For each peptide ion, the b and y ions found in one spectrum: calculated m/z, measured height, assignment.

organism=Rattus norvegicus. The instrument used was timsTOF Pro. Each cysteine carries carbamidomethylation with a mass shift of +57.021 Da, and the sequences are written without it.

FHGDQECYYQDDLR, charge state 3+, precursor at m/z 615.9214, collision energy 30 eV
1200.442 39 "b9+"
1037.378 38 "b8+"
874.315 47 "b7+"
849.844 53 "y13++"
809.379 62 "y6+"
781.315 49 "y12++"
714.284 81 "b6+"
646.315 49 "y5+"
566.740 100 "y8++"
518.257 67 "y4+"
486.725 71 "y7++"
405.193 9 "y6++"
403.230 68 "y3+"
285.135 66 "b2+"

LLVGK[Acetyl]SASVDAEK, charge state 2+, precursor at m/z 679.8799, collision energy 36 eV
1245.668 33 "y12+"
1132.584 44 "y11+"
1033.516 100 "y10+"
976.495 40 "y9+"
806.389 73 "y8+"
719.357 69 "y7+"
711.440 38 "b7+"
648.320 56 "y6+"
561.288 55 "y5+"
553.371 15 "b5+"
462.219 38 "y4+"
347.193 67 "y3+"
326.244 62 "b3+"

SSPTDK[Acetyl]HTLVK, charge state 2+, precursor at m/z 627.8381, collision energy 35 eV
1108.563 24 "b10+"
1080.605 29 "y9+"
1009.495 23 "b9+"
983.552 100 "y8+"
896.411 28 "b8+"
882.504 31 "y7+"
795.363 28 "b7+"
767.477 17 "y6+"
597.372 31 "y5+"
460.313 62 "y4+"
359.265 31 "y3+"
246.181 38 "y2+"

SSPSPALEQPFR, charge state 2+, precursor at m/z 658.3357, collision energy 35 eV
1141.600 27 "y10+"
1044.547 39 "y9+"
957.515 100 "y8+"
860.462 26 "y7+"
789.425 30 "y6+"
676.341 36 "y5+"
419.240 44 "y3+"
359.156 33 "b4+"

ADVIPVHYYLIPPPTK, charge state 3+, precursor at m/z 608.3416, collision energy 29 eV
928.550 40 "y8+"
769.443 68 "y13++"
765.487 47 "y7+"
712.900 72 "y12++"
652.403 67 "y6+"
614.840 67 "y10++"
539.319 91 "y5+"
442.266 75 "y4+"
345.213 100 "y3+"

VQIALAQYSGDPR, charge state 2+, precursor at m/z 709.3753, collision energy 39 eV
1190.616 74 "y11+"
1077.532 45 "y10+"
1006.495 29 "y9+"
893.411 74 "y8+"
822.374 44 "y7+"
694.315 61 "y6+"
596.377 56 "b6+"
412.255 100 "b4+"
341.218 68 "b3+"
272.172 88 "y2+"
228.134 60 "b2+"

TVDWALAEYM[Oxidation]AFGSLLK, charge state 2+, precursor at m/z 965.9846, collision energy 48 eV
1429.740 19 "y13+"
1245.618 50 "y11+"
1174.581 13 "y10+"
1045.539 47 "y9+"
886.430 33 "b8+"
882.475 56 "y8+"
757.388 34 "b7+"
735.440 50 "y7+"
686.351 24 "b6+"
664.403 82 "y6+"
573.267 66 "b5+"
517.334 35 "y5+"
502.230 100 "b4+"
460.313 19 "y4+"
316.150 38 "b3+"

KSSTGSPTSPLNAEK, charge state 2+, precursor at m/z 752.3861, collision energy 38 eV
1375.670 17 "y14+"
1201.606 42 "y12+"
1157.580 29 "b12+"
1100.558 28 "y11+"
1043.537 17 "y10+"
956.505 14 "y9+"
930.453 50 "b10+"
833.400 34 "b9+"
746.368 45 "b8+"
671.372 100 "y6+"
574.320 19 "y5+"
548.267 41 "b6+"
461.235 32 "y4+"
347.193 38 "y3+"
303.166 17 "b3+"